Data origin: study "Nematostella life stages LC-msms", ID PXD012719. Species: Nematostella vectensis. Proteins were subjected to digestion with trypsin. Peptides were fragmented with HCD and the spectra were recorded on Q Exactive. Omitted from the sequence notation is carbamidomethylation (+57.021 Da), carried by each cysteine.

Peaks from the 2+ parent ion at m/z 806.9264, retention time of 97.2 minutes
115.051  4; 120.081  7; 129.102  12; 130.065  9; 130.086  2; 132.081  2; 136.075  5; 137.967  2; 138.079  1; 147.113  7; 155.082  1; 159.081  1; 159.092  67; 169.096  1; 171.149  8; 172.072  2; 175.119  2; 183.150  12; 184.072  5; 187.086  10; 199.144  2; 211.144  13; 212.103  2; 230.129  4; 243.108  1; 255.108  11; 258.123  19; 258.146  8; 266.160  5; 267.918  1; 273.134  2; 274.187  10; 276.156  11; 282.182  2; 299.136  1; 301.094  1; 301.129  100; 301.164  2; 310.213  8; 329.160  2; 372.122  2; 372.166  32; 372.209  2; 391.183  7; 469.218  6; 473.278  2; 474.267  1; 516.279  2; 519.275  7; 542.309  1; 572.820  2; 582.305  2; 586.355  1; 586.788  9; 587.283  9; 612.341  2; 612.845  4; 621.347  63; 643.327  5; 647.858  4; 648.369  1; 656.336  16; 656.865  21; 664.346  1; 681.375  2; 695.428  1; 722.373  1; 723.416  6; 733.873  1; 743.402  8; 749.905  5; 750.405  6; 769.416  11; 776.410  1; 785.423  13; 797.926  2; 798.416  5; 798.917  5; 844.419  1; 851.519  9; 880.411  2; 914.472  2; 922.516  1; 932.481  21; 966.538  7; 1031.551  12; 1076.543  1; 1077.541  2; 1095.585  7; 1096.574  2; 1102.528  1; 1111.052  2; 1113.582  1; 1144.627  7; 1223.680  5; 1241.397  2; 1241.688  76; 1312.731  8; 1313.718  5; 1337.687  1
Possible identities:
  [Carbamyl]-AWAPLVYLHKDEK, 0.80
Explained peaks: b1 (115.051), y1-H2O (129.102), y1-NH3 (130.086), Y immonium (136.075), y1 (147.113), W immonium (159.092), int AP (169.096), int PL-CO (183.150), int PL (211.144), int WA-CO (230.129), int WA (258.123), y2-H2O (258.146), int HK (266.160), a2 (273.134), y2 (276.156), int APL (282.182), b2 (301.129), int PLV (310.213), b3 (372.166), y3 (391.183), b4 (469.218), int PLVY (473.278), y8++ (516.279), y4 (519.275), int YLHK (542.309), y9++ (572.820), b5 (582.305), y10-H2O++ (612.341), y10++ (621.347), y11-H2O++ (647.858), y5 (656.336), y11++ (656.865), b6 (681.375), int PLVYLH (723.416), b12++ (733.873), y12++ (749.905), y12++ iso1 (750.405), y6 (769.416), prec-H2O++ (797.926), prec-NH3++ (798.416), prec-NH3++ iso1 (798.917), y7-H2O (914.472), y7 (932.481), y8 (1031.551), y9 (1144.627), y10-H2O (1223.680), y10 (1241.688), y11 (1312.731), b11 (1337.687)